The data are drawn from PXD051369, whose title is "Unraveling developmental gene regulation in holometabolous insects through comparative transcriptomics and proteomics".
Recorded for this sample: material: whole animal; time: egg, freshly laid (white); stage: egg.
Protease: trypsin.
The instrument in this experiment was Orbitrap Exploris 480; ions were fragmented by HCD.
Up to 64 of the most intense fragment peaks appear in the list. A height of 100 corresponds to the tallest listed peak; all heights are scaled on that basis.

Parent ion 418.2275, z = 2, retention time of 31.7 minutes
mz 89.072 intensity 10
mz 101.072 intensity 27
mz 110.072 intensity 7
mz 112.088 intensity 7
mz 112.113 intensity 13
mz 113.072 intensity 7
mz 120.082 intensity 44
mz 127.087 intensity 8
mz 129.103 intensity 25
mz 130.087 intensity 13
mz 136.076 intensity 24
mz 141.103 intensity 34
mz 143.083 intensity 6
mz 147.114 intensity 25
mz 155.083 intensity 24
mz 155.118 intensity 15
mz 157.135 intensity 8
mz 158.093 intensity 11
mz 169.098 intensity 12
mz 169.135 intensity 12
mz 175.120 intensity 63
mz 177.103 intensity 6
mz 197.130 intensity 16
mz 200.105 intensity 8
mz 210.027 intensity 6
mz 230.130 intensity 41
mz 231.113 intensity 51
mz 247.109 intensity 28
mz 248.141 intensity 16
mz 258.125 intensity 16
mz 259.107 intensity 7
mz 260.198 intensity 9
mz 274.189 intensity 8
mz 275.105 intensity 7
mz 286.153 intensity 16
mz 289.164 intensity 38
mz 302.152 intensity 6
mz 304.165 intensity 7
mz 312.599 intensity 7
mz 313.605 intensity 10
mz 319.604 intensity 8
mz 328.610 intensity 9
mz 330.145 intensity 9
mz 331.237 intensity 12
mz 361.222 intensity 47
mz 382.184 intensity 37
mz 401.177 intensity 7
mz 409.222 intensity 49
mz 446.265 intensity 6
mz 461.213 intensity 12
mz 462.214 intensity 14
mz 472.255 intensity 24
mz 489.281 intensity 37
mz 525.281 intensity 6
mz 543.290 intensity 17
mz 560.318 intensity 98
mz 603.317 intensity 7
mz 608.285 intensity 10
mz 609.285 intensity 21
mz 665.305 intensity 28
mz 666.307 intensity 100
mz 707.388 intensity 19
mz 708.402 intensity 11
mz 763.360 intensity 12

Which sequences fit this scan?
QFAQSVR (confident, 99%)

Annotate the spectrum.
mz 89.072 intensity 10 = unknown
mz 101.072 intensity 27 = a1+
mz 110.072 intensity 7 = unknown
mz 112.088 intensity 7 = imm R-NH3
mz 112.113 intensity 13 = unknown
mz 113.072 intensity 7 = unknown
mz 120.082 intensity 44 = imm F
mz 127.087 intensity 8 = unknown
mz 129.103 intensity 25 = unknown
mz 130.087 intensity 13 = unknown
mz 136.076 intensity 24 = unknown
mz 141.103 intensity 34 = unknown
mz 143.083 intensity 6 = unknown
mz 147.114 intensity 25 = unknown
mz 155.083 intensity 24 = unknown
mz 155.118 intensity 15 = unknown
mz 157.135 intensity 8 = unknown
mz 158.093 intensity 11 = y1-NH3+
mz 169.098 intensity 12 = unknown
mz 169.135 intensity 12 = unknown
mz 175.120 intensity 63 = y1+
mz 177.103 intensity 6 = unknown
mz 197.130 intensity 16 = unknown
mz 200.105 intensity 8 = unknown
mz 210.027 intensity 6 = unknown
mz 230.130 intensity 41 = unknown
mz 231.113 intensity 51 = unknown
mz 247.109 intensity 28 = unknown
mz 248.141 intensity 16 = a2+
mz 258.125 intensity 16 = b2-H2O+
mz 259.107 intensity 7 = b2-NH3+
mz 260.198 intensity 9 = unknown
mz 274.189 intensity 8 = y2+
mz 275.105 intensity 7 = unknown
mz 286.153 intensity 16 = unknown
mz 289.164 intensity 38 = unknown
mz 302.152 intensity 6 = unknown
mz 304.165 intensity 7 = unknown
mz 312.599 intensity 7 = unknown
mz 313.605 intensity 10 = unknown
mz 319.604 intensity 8 = unknown
mz 328.610 intensity 9 = unknown
mz 330.145 intensity 9 = b3-NH3+
mz 331.237 intensity 12 = unknown
mz 361.222 intensity 47 = y3+
mz 382.184 intensity 37 = unknown
mz 401.177 intensity 7 = unknown
mz 409.222 intensity 49 = p-H2O++
mz 446.265 intensity 6 = unknown
mz 461.213 intensity 12 = unknown
mz 462.214 intensity 14 = unknown
mz 472.255 intensity 24 = y4-NH3+
mz 489.281 intensity 37 = y4+
mz 525.281 intensity 6 = unknown
mz 543.290 intensity 17 = y5-NH3+
mz 560.318 intensity 98 = y5+
mz 603.317 intensity 7 = unknown
mz 608.285 intensity 10 = unknown
mz 609.285 intensity 21 = unknown
mz 665.305 intensity 28 = unknown
mz 666.307 intensity 100 = unknown
mz 707.388 intensity 19 = y6+
mz 708.402 intensity 11 = unknown
mz 763.360 intensity 12 = unknown

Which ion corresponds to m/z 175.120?
The annotation at m/z 175.120 is y1+, which stands for the last residue (R), charge 1+.

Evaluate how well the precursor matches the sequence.
A theoretical m/z of 418.2247 puts the error at +6.8 ppm.